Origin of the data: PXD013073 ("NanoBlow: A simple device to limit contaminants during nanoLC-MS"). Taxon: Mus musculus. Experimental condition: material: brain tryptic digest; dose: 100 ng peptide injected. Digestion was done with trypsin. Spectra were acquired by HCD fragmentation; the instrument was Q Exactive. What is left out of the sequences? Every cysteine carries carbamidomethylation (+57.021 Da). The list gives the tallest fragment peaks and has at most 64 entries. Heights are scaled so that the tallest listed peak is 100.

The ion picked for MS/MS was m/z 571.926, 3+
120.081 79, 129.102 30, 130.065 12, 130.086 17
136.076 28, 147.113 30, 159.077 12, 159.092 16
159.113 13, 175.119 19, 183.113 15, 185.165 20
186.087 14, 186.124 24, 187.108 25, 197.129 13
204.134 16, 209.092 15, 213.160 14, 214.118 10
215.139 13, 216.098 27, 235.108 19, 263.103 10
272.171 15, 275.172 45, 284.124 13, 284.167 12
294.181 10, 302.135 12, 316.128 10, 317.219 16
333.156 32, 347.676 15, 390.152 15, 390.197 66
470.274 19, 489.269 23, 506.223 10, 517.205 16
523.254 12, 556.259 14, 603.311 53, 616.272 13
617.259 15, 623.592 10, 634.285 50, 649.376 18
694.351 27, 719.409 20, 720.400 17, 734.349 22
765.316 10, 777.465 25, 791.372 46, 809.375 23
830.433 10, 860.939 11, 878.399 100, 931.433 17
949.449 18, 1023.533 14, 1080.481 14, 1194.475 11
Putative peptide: VSDFGQMASGMNVDAGK
Confidence in the match: high
Modified residues: none
Theoretical neutral mass: 1712.7498 Da
Share of listed intensity explained: 64%
Bonds covered: 14 of 16
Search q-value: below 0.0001
Source protein: Microtubule-associated protein 2 (Map2, P20357)
Position in protein: 1056-1072
Protein's organism: Mus musculus
Neutral mass: 1712.756 Da
Order not shown by the fragments: V1-S2, F4-G5
Fragment annotation:
120.081 79 = F immonium, 129.102 30 = y1-H2O, 130.065 12 = unassigned, 130.086 17 = y1-NH3
136.076 28 = unassigned, 147.113 30 = y1, 159.077 12 = int. AS, 159.092 16 = unassigned
159.113 13 = a2, 175.119 19 = unassigned, 183.113 15 = unassigned, 185.165 20 = unassigned
186.087 14 = int. GQ, 186.124 24 = y2-H2O, 187.108 25 = b2, 197.129 13 = unassigned
204.134 16 = y2, 209.092 15 = unassigned, 213.160 14 = unassigned, 214.118 10 = int. NV
215.139 13 = unassigned, 216.098 27 = int. ASG, 235.108 19 = int. DF-CO, 263.103 10 = int. DF
272.171 15 = unassigned, 275.172 45 = y3, 284.124 13 = b3-H2O, 284.167 12 = unassigned
294.181 10 = unassigned, 302.135 12 = b3, 316.128 10 = unassigned, 317.219 16 = unassigned
333.156 32 = int. FGQ, 347.676 15 = unassigned, 390.152 15 = unassigned, 390.197 66 = y4
470.274 19 = unassigned, 489.269 23 = y5, 506.223 10 = b5, 517.205 16 = unassigned
523.254 12 = unassigned, 556.259 14 = unassigned, 603.311 53 = y6, 616.272 13 = b6-H2O
617.259 15 = b6-NH3, 623.592 10 = unassigned, 634.285 50 = b6, 649.376 18 = unassigned
694.351 27 = unassigned, 719.409 20 = unassigned, 720.400 17 = unassigned, 734.349 22 = y7
765.316 10 = b7, 777.465 25 = unassigned, 791.372 46 = y8, 809.375 23 = unassigned
830.433 10 = unassigned, 860.939 11 = unassigned, 878.399 100 = y9, 931.433 17 = y10-H2O
949.449 18 = y10, 1023.533 14 = unassigned, 1080.481 14 = y11, 1194.475 11 = unassigned